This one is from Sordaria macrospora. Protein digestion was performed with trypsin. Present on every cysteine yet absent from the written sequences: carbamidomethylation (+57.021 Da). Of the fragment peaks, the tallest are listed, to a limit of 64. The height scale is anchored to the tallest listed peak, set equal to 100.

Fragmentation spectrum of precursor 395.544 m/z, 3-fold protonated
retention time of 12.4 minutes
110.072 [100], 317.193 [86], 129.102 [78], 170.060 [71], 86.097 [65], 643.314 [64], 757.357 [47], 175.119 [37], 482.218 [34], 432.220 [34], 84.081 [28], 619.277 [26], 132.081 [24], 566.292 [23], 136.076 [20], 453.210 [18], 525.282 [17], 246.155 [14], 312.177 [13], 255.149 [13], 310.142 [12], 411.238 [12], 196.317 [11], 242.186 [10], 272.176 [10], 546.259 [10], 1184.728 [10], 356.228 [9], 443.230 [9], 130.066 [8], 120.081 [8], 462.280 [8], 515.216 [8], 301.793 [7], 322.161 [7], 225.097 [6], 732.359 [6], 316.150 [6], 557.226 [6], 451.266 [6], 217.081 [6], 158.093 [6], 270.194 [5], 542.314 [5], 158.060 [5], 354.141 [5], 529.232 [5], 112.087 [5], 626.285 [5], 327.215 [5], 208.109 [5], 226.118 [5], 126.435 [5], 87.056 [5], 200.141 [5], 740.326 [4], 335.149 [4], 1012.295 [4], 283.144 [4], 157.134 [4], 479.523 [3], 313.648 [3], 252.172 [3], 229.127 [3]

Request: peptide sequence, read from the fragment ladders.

Precursor at m/z 395.544 and 3+, hence neutral mass 1183.610 Da.

The y series goes from the C-terminus, and its starting value is water plus a proton (19.018):
y1 175.119: +156.101 = R
y2 246.155: +71.036 = A
y3 317.193: +71.038 = A
y4 432.220: +115.027 = D
y5 546.259: +114.039 = N
y6 643.314: +97.055 = P
y7 757.357: +114.043 = N
The gap from the last y ion to the whole peptide (MH+) is 427.26, which corresponds to a gap, left open

So far the sequence reads [427.26]NPNDAAR, with masses in place of the unread parts.

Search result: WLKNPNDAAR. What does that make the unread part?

427.26: WLK, 427.258 by calculation
Total: 1183.610 Da calculated, 1183.610 Da from the precursor.

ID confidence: 0.99
Peak identities: 84.081 is imm K-NH3, 86.097 is imm L/I, 87.056 is imm N, 112.087 is imm R-NH3, 158.093 is y1-NH3+, 175.119 is y1+, 229.127 is y2-NH3+, 242.186 is internal-LK, 246.155 is y2+, 272.176 is a2+, 313.648 is y6-NH3++, 317.193 is y3+, 322.161 is y6++, 356.228 is internal-LKN, 411.238 is b3-NH3+, 432.220 is y4+, 443.230 is y8++, 525.282 is b4-NH3+, 529.232 is y5-NH3+, 546.259 is y5+, 626.285 is y6-NH3+, 643.314 is y6+, 740.326 is y7-NH3+, 757.357 is y7+